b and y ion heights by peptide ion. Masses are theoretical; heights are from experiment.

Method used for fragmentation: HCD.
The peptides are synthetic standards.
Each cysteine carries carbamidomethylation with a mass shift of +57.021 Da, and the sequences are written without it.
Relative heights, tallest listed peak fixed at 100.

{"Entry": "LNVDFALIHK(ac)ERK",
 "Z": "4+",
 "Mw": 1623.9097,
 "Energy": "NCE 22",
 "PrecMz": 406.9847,
 "ions": [[228.1343, 20, "b2"], [284.8398, 2, "y6+++"], [303.2139, 1, "y2"], [322.5345, 10, "y7+++"], [327.2027, 4, "b3"], [346.2136, 4, "y8+++"], [370.2141, 26, "y5++"], [395.2364, 6, "y9+++"], [426.7561, 45, "y6++"], [432.2565, 1, "y3"], [433.5787, 5, "y10+++"], [442.2296, 15, "b4"], [466.6015, 12, "y11+++"], [483.2982, 100, "y7++"], [504.6158, 4, "y12+++"], [518.8167, 68, "y8++"], [589.2980, 13, "b5"], [592.3510, 44, "y9++"], [602.3621, 5, "y4"], [649.8644, 69, "y10++"], [660.3351, 5, "b6"], [699.3986, 4, "y11++"], [739.4210, 7, "y5"], [852.5050, 1, "y6"]]}

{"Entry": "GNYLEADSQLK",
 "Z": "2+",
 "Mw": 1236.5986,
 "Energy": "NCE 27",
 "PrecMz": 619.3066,
 "ions": [[147.1128, 5, "y1"], [172.0717, 31, "b2"], [260.1969, 4, "y2"], [335.1350, 62, "b3"], [388.2554, 2, "y3"], [448.2191, 8, "b4"], [452.2427, 2, "y8++"], [475.2875, 14, "y4"], [533.7744, 7, "y9++"], [577.2617, 3, "b5"], [590.3144, 16, "y5"], [661.3515, 50, "y6"], [790.3941, 100, "y7"], [903.4782, 48, "y8"], [1066.5415, 12, "y9"]]}

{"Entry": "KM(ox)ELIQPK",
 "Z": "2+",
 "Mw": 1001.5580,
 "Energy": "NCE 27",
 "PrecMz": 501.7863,
 "ions": [[147.1128, 5, "y1"], [244.1656, 100, "y2"], [276.1376, 9, "b2"], [316.1778, 1, "b5++"], [372.2242, 10, "y3"], [380.2071, 3, "b6++"], [405.1802, 3, "b3"], [428.7335, 1, "b7++"], [437.7388, 7, "y7++"], [485.3082, 10, "y4"], [518.2643, 7, "b4"], [598.3923, 12, "y5"], [631.3484, 17, "b5"], [727.4349, 41, "y6"], [759.4069, 40, "b6"], [856.4597, 1, "b7"], [874.4703, 56, "y7"]]}

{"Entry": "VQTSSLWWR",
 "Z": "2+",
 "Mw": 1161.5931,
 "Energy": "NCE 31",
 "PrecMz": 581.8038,
 "ions": [[175.1190, 7, "y1"], [228.1343, 31, "b2"], [329.1819, 4, "b3"], [361.1983, 10, "y2"], [547.2776, 16, "y3"], [660.3616, 6, "y4"], [747.3937, 12, "y5"], [834.4257, 24, "y6"], [935.4734, 100, "y7"], [1063.5320, 4, "y8"]]}

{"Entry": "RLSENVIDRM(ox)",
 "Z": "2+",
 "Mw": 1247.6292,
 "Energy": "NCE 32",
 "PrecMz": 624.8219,
 "ions": [[166.0532, 50, "y1"], [270.1924, 6, "b2"], [322.1544, 39, "y2"], [486.2671, 11, "b4"], [542.2989, 56, "b9++"], [600.3100, 11, "b5"], [699.3784, 33, "b6"], [763.3767, 6, "y6"], [812.4625, 28, "b7"], [927.4894, 100, "b8"], [979.4513, 11, "y8"], [1092.5354, 6, "y9"]]}

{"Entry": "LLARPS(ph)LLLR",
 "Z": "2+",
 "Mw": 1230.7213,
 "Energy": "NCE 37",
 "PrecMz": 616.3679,
 "ions": [[175.1190, 100, "y1"], [227.1754, 35, "b2"], [288.2030, 14, "y2"], [298.2125, 5, "b3"], [401.2871, 6, "y3"], [454.3136, 37, "b4"], [514.3712, 16, "y4"], [944.5329, 6, "b8"]]}

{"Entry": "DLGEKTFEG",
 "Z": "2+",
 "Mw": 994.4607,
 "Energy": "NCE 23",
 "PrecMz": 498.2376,
 "ions": [[205.0819, 3, "y2"], [229.1183, 44, "b2"], [286.1397, 5, "b3"], [352.1503, 1, "y3"], [415.1823, 3, "b4"], [440.7242, 3, "y8++"], [460.7216, 9, "b8++"], [581.2930, 9, "y5"], [644.3250, 3, "b6"], [710.3356, 5, "y6"], [767.3570, 100, "y7"], [791.3934, 14, "b7"], [920.4360, 3, "b8"]]}

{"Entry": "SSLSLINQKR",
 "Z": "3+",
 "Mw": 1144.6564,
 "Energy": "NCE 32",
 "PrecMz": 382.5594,
 "ions": [[175.0713, 22, "b2"], [175.1190, 88, "y1"], [273.1613, 8, "y4++"], [288.1554, 8, "b3"], [303.2139, 11, "y2"], [329.7034, 34, "y5++"], [386.2454, 17, "y6++"], [429.7614, 33, "y7++"], [545.3154, 100, "y4"], [658.3995, 96, "y5"], [771.4835, 29, "y6"], [843.4570, 9, "b8"], [858.5156, 41, "y7"]]}